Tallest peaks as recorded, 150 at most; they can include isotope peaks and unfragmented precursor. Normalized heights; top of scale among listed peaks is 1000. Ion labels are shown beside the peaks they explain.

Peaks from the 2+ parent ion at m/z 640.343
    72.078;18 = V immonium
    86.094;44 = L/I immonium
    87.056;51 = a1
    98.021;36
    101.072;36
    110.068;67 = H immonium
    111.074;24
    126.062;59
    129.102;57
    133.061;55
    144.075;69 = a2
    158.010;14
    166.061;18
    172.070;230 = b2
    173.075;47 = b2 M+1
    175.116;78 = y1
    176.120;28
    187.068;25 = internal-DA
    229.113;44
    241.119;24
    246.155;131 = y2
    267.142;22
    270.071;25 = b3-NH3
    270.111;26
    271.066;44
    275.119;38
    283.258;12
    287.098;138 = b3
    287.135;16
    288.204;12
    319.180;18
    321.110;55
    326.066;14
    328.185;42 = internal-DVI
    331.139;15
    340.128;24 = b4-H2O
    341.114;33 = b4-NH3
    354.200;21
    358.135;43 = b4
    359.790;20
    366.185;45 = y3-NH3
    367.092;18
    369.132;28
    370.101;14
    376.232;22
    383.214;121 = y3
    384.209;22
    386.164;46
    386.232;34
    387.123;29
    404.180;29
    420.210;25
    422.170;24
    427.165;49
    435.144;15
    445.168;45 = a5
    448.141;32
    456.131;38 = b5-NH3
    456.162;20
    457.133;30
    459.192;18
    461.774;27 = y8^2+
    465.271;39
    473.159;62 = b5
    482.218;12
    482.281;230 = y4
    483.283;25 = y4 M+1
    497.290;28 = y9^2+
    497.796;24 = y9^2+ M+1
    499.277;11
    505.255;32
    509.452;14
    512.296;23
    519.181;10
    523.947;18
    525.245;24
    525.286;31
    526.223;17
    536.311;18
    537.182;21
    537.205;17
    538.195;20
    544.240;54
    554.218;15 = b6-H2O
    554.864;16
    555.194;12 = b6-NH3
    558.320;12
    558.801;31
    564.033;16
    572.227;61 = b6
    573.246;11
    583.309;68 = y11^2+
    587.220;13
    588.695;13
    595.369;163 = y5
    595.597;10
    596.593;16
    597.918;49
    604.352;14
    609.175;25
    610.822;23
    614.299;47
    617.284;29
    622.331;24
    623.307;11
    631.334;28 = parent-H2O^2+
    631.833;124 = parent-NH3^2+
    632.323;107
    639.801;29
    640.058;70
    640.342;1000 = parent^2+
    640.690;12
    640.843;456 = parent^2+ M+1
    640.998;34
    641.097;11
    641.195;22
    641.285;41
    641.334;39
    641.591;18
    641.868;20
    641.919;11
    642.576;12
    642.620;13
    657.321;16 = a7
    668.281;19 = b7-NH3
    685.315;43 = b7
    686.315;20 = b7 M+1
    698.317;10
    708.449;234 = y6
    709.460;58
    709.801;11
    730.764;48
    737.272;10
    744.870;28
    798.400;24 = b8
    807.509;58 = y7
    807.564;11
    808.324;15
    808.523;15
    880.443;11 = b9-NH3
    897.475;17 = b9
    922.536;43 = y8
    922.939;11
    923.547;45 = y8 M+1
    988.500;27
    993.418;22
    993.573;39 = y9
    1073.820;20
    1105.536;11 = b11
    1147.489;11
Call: NGDADVILVHAR (99%)
PTMs: none; Calculated monoisotopic mass: 1278.6680 Da; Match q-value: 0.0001; Residues the ladder does not order: none

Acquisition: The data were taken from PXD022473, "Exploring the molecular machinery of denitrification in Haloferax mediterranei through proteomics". The biological material was derived from Haloferax mediterranei ATCC 33500. The enzyme used for digestion was trypsin. Method used for fragmentation: CID.